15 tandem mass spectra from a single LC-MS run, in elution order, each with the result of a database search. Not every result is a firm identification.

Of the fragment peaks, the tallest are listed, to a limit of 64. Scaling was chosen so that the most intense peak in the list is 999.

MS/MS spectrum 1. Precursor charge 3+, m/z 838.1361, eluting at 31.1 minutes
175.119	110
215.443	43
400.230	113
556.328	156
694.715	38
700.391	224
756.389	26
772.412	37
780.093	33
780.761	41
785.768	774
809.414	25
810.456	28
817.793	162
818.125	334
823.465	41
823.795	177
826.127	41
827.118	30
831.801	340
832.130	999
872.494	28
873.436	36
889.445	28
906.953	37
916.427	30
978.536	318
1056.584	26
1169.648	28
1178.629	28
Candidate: ALIDSPRHEVVAVVTRPDRPAGR at M+1
Confidence: tentative, 60%
What each peak is: y1 175.119, y4 400.230, y5 556.328, precursor-H2O+++ 831.801, precursor-NH3+++ 832.130, b16++ 872.494, b18++ 978.536, b19++ 1056.584

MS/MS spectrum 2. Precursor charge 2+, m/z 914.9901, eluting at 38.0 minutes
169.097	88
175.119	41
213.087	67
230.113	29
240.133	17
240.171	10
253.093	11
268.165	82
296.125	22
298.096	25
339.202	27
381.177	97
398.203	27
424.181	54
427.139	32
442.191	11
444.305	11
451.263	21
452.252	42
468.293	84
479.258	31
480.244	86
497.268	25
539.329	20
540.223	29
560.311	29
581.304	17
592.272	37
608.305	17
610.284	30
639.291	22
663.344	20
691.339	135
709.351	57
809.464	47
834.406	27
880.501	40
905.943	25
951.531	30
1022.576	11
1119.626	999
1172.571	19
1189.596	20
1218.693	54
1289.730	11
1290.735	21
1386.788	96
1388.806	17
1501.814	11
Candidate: AGTPDPAVPAAAGAAAAPPVR at M+1
Confidence: confident, 99%
Modified residues: none; Bonds covered: 13 of 20
What each peak is: internal-PA 169.097, y1 175.119, internal-PD 213.087, b3 230.113, internal-PAA 240.133, internal-PAV 268.165, internal-AVPA 339.202, internal-PDPA 381.177, b5-H2O 424.181, b5 442.191, y4-NH3 451.263, y4 468.293, internal-PDPAV 480.244, y5 539.329, y13++ 560.311, b7-H2O 592.272, b7 610.284, b8-H2O 691.339, b8 709.351, y9 809.464, y10 880.501, y11 951.531, y12 1022.576, y13 1119.626, y14 1218.693, y15 1289.730, y15 M+1 1290.735, y16 1386.788, y17 1501.814

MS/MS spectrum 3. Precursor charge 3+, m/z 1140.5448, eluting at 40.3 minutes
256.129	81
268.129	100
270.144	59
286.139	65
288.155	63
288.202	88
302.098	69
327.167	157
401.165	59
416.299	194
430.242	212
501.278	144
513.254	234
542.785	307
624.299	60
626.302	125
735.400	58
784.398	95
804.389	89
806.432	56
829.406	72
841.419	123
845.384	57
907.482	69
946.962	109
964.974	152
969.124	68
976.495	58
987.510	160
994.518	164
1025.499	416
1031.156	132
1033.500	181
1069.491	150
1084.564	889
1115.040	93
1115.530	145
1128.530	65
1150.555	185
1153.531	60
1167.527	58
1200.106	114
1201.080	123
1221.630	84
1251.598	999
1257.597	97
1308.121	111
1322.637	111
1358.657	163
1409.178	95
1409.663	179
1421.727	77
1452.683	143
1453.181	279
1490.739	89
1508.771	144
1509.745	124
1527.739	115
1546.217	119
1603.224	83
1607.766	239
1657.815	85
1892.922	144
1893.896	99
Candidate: VLDGESTTTDVAYHGVDTSTFHPPTEEDKLR at M+2
Confidence: confident, 99%
Modified residues: none; Bonds covered: 17 of 30
What each peak is: internal-LDG 286.139, y2 288.202, internal-DGE 302.098, y3 416.299, y9++ 542.785, y14++ 829.406, y17++ 964.974, y8 987.510, y18++ 1033.500, y9 1084.564, y19++ 1115.040, y20++ 1150.555, b22++ 1167.527, y21++ 1200.106, y10 1221.630, y22++ 1257.597, y23++ 1308.121, y24++ 1358.657, y25++ 1409.178, y26++ 1452.683, y26++ M+1 1453.181, y29++ 1603.224, y14 1657.815

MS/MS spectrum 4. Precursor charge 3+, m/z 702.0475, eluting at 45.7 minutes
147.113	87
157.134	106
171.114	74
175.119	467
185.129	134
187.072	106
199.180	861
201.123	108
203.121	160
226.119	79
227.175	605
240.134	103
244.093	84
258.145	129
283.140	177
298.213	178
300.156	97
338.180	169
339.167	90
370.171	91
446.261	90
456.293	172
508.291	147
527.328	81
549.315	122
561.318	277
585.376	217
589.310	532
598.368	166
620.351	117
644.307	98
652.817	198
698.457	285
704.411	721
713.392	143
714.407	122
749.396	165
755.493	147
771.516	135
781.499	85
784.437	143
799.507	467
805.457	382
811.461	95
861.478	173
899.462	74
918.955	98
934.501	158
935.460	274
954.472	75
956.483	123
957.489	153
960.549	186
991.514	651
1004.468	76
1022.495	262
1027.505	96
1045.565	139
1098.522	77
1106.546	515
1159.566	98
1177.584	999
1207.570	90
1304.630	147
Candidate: RITTLITPGQSGEEAFLNR at M+1
Confidence: confident, 99%
Modified residues: none; Bonds covered: 10 of 18
What each peak is: y1 175.119, internal-PGQ 283.140, internal-PGQS 370.171, y4 549.315, b5 585.376, y5 620.351, y12-NH3++ 644.307, y12++ 652.817, b6 698.457, y6 749.396, a7 771.516, b7-H2O 781.499, b7 799.507, y8 935.460, y9 1022.495, y11 1207.570, y12 1304.630

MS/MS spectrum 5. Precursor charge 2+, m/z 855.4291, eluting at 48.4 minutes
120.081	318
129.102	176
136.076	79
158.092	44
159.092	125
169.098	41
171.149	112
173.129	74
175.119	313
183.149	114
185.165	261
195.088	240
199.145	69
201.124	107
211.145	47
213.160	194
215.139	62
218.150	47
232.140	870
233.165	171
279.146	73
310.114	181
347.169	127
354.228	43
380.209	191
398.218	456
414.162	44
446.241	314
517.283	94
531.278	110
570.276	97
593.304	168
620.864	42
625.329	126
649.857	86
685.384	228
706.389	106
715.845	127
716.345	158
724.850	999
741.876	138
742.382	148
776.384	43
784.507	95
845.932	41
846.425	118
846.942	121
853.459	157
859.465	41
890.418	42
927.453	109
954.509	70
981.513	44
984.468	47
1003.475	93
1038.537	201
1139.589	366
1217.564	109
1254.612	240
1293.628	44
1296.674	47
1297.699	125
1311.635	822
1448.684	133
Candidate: FIHGDTGQFLFVDGR at M+1
Confidence: confident, 99%
Modified residues: none; Bonds covered: 13 of 14
What each peak is: imm F 120.081, y1-NH3 158.092, y1 175.119, internal-HG 195.088, y2 232.140, a2 233.165, internal-HGD 310.114, y3 347.169, b3-H2O 380.209, b3 398.218, y4 446.241, y5 593.304, y6 706.389, y13-H2O++ 715.845, y13-NH3++ 716.345, y13++ 724.850, y7 853.459, y8 981.513, b9 1003.475, y9 1038.537, y10 1139.589, y11 1254.612, y12-H2O 1293.628, y12 1311.635, y13 1448.684

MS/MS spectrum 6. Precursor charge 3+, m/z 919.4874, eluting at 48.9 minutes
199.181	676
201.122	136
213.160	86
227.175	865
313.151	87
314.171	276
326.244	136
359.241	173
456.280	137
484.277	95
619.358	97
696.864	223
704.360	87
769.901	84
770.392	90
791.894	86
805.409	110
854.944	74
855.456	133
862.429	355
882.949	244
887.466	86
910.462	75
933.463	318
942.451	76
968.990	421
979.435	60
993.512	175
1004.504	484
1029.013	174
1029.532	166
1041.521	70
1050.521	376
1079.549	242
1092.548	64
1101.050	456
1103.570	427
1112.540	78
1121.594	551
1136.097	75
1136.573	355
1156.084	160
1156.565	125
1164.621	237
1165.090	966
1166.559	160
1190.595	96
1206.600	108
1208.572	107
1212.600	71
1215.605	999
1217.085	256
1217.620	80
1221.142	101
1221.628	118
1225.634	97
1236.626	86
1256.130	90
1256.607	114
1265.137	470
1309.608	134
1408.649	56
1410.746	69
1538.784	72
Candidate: LLVTGATYTAGSIDRN[+0.9840]GTTATAPYLAR at M+1
Confidence: tentative, 50%
What each peak is: a2 199.181, internal-VT 201.122, internal-LV 213.160, b2 227.175, b3 326.244, y3 359.241, y5 619.358, y13++ 696.864, y17++ 882.949, y19++ 968.990, y20-H2O++ 1041.521, y20++ 1050.521, y21-NH3++ 1092.548, y21++ 1101.050, y11 1121.594, y22++ 1136.573, y23-H2O++ 1156.084, y23-NH3++ 1156.565, y23++ 1165.090, b24-NH3++ 1190.595, y24-H2O++ 1206.600, y24++ 1215.605, y12 1236.626, y25-H2O++ 1256.130, y25-NH3++ 1256.607, y25++ 1265.137

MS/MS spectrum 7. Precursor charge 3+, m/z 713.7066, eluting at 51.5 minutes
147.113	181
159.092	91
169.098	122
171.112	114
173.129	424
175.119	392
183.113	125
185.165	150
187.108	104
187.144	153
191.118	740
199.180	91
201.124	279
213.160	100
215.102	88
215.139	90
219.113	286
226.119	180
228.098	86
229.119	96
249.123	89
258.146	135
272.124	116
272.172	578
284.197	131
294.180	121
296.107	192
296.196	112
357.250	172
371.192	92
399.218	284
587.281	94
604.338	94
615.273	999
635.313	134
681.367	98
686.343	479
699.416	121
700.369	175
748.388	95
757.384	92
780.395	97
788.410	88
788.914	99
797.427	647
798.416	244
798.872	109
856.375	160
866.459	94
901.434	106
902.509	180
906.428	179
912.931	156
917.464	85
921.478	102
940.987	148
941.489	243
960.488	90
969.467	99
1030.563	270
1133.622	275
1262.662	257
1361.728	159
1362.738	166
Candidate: AFSTGVDVVEGYDLAKEPLK at M+1
Confidence: fairly confident, 90%
Modified residues: none; Bonds covered: 8 of 19
What each peak is: y1 147.113, a2 191.118, b2 219.113, y3 357.250, y12++ 681.367, y14++ 788.410, y14++ M+1 788.914, y16++ 866.459, y18++ 960.488, y10 1133.622, y11 1262.662, y12 1361.728, y12 M+1 1362.738

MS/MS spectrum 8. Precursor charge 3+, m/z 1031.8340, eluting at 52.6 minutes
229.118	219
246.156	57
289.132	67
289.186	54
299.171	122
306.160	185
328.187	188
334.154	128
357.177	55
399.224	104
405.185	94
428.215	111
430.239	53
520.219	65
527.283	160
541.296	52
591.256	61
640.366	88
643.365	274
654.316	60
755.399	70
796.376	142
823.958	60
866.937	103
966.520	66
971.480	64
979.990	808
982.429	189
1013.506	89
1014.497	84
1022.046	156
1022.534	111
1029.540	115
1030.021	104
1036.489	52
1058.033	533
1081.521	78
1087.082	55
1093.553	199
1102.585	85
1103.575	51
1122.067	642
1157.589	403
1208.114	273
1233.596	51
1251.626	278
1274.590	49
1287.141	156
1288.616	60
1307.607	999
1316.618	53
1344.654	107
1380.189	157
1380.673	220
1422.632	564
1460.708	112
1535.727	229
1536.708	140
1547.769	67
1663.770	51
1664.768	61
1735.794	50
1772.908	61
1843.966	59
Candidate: WFADASTAGAGVPEANAAVFATASADGRPSAR at M+1
Confidence: confident, 99%
Modified residues: none; Bonds covered: 17 of 31
What each peak is: y2 246.156, a2 306.160, b2 334.154, b3 405.185, y4 430.239, b4 520.219, b5 591.256, y6 643.365, y18++ 866.937, y20-NH3++ 971.480, y20++ 979.990, y21++ 1029.540, y22++ 1058.033, y23++ 1093.553, y24++ 1122.067, y25++ 1157.589, y26++ 1208.114, y27++ 1251.626, y28++ 1287.141, y13-H2O 1288.616, y29++ 1344.654, y30++ 1380.189, b29++ 1380.673, y16 1547.769

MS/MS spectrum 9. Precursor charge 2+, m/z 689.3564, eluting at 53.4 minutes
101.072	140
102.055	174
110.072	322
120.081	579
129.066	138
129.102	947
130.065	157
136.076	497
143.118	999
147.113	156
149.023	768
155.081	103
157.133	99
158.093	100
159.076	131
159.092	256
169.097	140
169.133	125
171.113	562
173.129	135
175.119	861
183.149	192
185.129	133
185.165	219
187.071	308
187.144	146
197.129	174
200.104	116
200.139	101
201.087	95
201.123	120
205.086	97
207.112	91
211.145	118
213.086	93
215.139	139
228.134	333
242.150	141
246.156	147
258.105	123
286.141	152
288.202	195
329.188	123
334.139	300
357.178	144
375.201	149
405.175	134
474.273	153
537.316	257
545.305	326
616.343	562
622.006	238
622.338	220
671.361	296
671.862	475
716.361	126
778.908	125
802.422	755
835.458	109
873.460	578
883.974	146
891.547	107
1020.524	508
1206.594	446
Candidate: AVGEFAWAAVAER at M+1
Confidence: confident, 99%
Modified residues: none; Bonds covered: 10 of 12
What each peak is: imm E 102.055, imm F 120.081, a2 143.118, y1-NH3 158.093, internal-GE-CO 159.076, imm W 159.092, b2 171.113, y1 175.119, internal-GE 187.071, a3 200.139, internal-AE 201.087, b3 228.134, internal-AAV 242.150, internal-VGE 286.141, internal-GEF 334.139, b4 357.178, y3 375.201, internal-GEFA 405.175, y4 474.273, y5 545.305, y6 616.343, y7 802.422, y8 873.460, y9 1020.524, y11 1206.594

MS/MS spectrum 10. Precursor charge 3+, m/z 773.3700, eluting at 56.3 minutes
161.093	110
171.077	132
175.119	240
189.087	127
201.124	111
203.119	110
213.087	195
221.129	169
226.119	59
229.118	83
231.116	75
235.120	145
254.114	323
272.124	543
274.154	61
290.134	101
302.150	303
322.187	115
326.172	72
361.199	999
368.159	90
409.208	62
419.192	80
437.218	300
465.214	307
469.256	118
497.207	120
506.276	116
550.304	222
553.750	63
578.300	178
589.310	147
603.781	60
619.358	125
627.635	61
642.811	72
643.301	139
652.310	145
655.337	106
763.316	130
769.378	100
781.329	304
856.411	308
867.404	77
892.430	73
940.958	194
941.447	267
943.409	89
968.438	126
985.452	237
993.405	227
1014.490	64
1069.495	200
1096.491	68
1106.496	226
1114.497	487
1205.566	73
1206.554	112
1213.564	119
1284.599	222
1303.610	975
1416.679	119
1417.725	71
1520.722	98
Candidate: TSTFPGFYLPHTTYDLDWR at M+1
Confidence: confident, 99%
Modified residues: none; Bonds covered: 13 of 18
What each peak is: a2 161.093, b2-H2O 171.077, y1 175.119, b2 189.087, internal-DL-CO 201.124, internal-DL 229.118, internal-PH 235.120, b3-H2O 272.124, b3 290.134, internal-FPG 302.150, y2 361.199, internal-GFY 368.159, b4-H2O 419.192, internal-PHTT 437.218, internal-PGFY 465.214, internal-PGFYL 578.300, y4 589.310, y9++ 603.781, y10-H2O++ 643.301, y10++ 652.310, y6 867.404, y14++ 892.430, y15++ 940.958, y7 968.438, b9 1014.490, y8 1069.495, y9 1206.554, y10 1303.610, y11 1416.679

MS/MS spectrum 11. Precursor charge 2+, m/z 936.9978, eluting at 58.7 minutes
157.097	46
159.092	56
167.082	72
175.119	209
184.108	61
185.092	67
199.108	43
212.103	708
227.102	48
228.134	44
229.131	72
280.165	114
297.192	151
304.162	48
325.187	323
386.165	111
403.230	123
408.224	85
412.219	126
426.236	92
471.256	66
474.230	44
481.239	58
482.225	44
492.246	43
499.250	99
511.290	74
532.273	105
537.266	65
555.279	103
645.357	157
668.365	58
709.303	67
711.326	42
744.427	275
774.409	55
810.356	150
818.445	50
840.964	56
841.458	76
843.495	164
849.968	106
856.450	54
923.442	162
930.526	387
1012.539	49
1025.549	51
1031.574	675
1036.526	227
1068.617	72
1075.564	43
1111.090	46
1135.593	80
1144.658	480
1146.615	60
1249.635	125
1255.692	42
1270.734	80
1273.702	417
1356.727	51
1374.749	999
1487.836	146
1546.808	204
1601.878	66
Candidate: EPVPSLNVLLTSTC[+57.0215]WR at M+1
Confidence: fairly confident, 90%
Modified residues: carbamidomethylation on C14; Bonds covered: 9 of 15
What each peak is: imm W 159.092, y1 175.119, a2 199.108, b2 227.102, b5-H2O 492.246, y5 709.303, y6 810.356, b8-H2O 818.445, y7 923.442, y8 1036.526, y9 1135.593, y10 1249.635, y13 1546.808

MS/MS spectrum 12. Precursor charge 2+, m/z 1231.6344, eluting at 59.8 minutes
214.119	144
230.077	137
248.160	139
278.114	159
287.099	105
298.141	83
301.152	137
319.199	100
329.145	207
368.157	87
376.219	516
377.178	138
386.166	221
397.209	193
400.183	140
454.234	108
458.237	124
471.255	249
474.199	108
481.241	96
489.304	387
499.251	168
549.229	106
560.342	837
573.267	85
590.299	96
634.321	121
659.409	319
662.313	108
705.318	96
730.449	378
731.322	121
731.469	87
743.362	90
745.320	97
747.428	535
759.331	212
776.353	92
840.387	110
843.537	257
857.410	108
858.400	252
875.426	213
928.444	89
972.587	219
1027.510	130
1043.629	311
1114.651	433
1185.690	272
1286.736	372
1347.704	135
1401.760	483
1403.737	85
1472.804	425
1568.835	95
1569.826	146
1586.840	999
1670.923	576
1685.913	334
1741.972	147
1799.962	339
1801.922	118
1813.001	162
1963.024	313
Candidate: GIDGGVYNVNADTAAAELAVALGATK at M+1
Confidence: confident, 99%
Modified residues: none; Bonds covered: 19 of 25
What each peak is: internal-NV 214.119, internal-DGG 230.077, y2 248.160, internal-YN 278.114, y3 319.199, internal-DGGV 329.145, y4 376.219, b5 400.183, a6 471.255, b6-H2O 481.241, y5 489.304, b6 499.251, y6 560.342, a7 634.321, y7 659.409, b7 662.313, y8 730.449, b8-NH3 759.331, b8 776.353, y9 843.537, b9-H2O 857.410, b9-NH3 858.400, b9 875.426, y10 972.587, y12 1114.651, y13 1185.690, y14 1286.736, y15 1401.760, y16 1472.804, y17-H2O 1568.835, y17-NH3 1569.826, y17 1586.840, y18 1685.913, y19 1799.962, y20 1963.024

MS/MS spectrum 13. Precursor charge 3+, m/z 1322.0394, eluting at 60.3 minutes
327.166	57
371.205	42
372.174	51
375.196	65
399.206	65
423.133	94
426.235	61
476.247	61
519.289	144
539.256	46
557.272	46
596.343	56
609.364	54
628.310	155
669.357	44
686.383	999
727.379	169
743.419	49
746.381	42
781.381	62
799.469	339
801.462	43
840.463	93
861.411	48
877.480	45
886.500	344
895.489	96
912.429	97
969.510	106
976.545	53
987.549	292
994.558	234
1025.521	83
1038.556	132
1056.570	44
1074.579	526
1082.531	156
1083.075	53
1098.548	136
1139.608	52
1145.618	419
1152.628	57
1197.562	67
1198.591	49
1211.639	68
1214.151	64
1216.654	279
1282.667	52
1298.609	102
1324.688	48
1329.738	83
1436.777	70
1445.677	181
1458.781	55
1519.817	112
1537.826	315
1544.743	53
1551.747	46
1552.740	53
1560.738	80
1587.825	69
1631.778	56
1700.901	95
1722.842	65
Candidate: VGELPLGGTAVGTGINTPPGFSAAVIEELAASTSLPLTEAR
Confidence: fairly confident, 90%
Modified residues: none; Bonds covered: 19 of 40
What each peak is: internal-IEE 372.174, y3 375.196, internal-PPGF 399.206, internal-INTP 426.235, y4 476.247, internal-PPGFSA 557.272, b6 609.364, y6-NH3 669.357, y6 686.383, y7 799.469, b10-H2O 877.480, y8 886.500, b10 895.489, b11-H2O 976.545, y9 987.549, b11 994.558, y10-H2O 1056.570, y10 1074.579, y11 1145.618, b13 1152.628, y24++ 1214.151, y12 1216.654, y13 1329.738, b16 1436.777, y14 1458.781, b17-H2O 1519.817, b17 1537.826, y15 1587.825, y16 1700.901

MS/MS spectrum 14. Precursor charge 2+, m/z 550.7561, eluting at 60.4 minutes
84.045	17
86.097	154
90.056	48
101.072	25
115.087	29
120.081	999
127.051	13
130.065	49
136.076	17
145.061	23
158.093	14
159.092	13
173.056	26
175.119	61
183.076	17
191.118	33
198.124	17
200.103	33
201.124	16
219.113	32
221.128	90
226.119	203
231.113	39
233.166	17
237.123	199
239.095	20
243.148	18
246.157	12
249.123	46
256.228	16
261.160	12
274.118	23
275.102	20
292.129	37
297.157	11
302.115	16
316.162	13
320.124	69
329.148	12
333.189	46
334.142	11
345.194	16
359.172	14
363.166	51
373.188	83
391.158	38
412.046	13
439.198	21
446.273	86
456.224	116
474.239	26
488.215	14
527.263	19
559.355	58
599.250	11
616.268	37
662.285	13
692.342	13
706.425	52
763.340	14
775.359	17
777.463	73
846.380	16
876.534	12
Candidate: N[+0.9840]GFAPQFTFA
Confidence: fairly confident, 95%
Modified residues: deamidation on N1; Bonds covered: 8 of 9
What each peak is: imm Q-NH3 84.045, y1 90.056, imm Q 101.072, imm F 120.081, a2 145.061, b2 173.056, internal-PQ-CO 198.124, y2-H2O 219.113, internal-FT-CO 221.128, internal-PQ 226.119, internal-FT-H2O 231.113, y2 237.123, internal-FT 249.123, a3 292.129, internal-APQ 297.157, b3-H2O 302.115, b3 320.124, a4 363.166, internal-PQF 373.188, b4 391.158, b5 488.215, b6-NH3 599.250, b6 616.268, y6-H2O 692.342, b7 763.340, b8-H2O 846.380

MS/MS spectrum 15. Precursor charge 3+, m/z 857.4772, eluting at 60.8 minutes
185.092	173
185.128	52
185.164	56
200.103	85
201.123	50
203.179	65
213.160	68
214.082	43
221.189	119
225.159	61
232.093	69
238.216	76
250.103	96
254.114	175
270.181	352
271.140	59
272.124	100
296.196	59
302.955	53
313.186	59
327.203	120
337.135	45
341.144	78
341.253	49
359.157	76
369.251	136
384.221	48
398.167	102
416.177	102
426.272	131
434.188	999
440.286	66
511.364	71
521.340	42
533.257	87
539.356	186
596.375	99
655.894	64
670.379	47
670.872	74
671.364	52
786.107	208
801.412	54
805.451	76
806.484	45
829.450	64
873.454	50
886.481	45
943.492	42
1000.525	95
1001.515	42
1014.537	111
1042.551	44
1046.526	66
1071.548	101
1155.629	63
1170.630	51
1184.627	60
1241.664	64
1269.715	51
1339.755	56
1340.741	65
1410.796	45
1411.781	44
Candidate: GVIVGLGPLGYELAAQALLSLVPSSSG at M+2
Confidence: leaning, 70%
Alternatives: GVIVGLGPLGYELAAQ[+0.9840]ALLSLVPSSSG at M+1 - doubtful, 20%
Either deamidation, or the instrument picked a heavier isotope.
What each peak is under the best match: internal-PS 185.092, internal-LA 185.128, internal-VI-CO 185.164, internal-AQ 200.103, internal-LS 201.123, internal-VI 213.160, y3-H2O 232.093, y3 250.103, internal-PSS-H2O 254.114, b3 270.181, internal-AAQ 271.140, internal-PSS 272.124, internal-QAL 313.186, internal-VGLG 327.203, y4 337.135, a4 341.253, internal-PSSS 359.157, b4 369.251, internal-LAAQ 384.221, y5-H2O 416.177, b5 426.272, y5 434.188, a6 511.364, b6-H2O 521.340, y6 533.257, b6 539.356, b7 596.375, b12 1155.629, b14 1339.755, b15 1410.796

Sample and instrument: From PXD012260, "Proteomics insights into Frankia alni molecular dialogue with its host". The sample under study is from Frankia alni ACN14a. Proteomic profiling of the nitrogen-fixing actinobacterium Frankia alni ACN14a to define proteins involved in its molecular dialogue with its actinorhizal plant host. Recorded for this sample: strain: ACN14a. Enzymatic digestion was performed using trypsin. The instrument in this experiment was Q Exactive.